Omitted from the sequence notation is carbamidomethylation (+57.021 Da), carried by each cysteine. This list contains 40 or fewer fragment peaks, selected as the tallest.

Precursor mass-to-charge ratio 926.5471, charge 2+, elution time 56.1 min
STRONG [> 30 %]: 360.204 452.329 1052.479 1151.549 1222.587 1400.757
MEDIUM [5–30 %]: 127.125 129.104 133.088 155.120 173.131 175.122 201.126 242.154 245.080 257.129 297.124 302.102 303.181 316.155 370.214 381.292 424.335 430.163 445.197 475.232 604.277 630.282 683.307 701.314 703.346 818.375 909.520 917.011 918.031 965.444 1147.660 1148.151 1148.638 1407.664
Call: unassigned
Precursor neutral mass: 1851.080 Da

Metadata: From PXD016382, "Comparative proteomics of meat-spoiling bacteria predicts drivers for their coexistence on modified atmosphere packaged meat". Experimental condition: material: bacterial cells; medium: meat simulation medium; time: exponential growth phase. Proteolysis: trypsin. The mass spectrometer used was Q Exactive HF-X, with HCD as the fragmentation method.